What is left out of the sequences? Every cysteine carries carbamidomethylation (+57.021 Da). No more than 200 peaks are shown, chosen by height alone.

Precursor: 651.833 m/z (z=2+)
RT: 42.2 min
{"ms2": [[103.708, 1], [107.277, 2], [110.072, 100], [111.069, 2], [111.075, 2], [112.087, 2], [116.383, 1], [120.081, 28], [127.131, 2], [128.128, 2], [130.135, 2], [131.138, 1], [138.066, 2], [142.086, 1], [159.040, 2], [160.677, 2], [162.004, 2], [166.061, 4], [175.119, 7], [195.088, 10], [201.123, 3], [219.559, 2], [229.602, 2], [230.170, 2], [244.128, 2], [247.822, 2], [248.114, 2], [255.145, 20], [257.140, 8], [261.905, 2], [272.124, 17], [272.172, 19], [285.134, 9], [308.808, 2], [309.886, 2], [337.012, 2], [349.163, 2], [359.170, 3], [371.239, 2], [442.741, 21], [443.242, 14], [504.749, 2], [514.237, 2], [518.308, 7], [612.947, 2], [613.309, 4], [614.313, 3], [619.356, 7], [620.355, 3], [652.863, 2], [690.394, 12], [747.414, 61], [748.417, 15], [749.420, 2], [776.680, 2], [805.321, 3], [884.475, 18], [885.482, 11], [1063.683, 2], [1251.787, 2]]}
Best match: [+43.0058]-DLFHGATFVPR [99%]
Modified residues: carbamylation on the N-terminus | Formula: C60H87N17O16 | Protein match: Large ribosomal subunit protein mL38 (MRPL38, Q96DV4) | Protein's organism: Homo sapiens | Neutral mass: 1301.651 Da | Order not shown by the fragments: none
Identified fragments:
110.072	Imm-H
111.075	Imm-H M+1
112.087	Imm-R-NH3
120.081	Imm-F
159.040	b1
175.119	y1
195.088	internal HG
244.128	a2
255.145	y2-NH3
257.140	internal FH-CO
272.124	b2
272.172	y2
285.134	internal FH
371.239	y3
442.741	y8++
443.242	y8++ M+1
518.308	y4
619.356	y5
620.355	y5 M+1
690.394	y6
747.414	y7
748.417	y7 M+1
749.420	y7 M+2
884.475	y8
885.482	y8 M+1

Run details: Species sampled: Homo sapiens. Recorded for this sample: strain: U1810; material: lung cancer cell line cells; time: 32 h after transfection; method: TMT-10plex, HiRIEF, Q Exactive. Proteolysis was carried out with trypsin. Spectra were acquired by HCD fragmentation.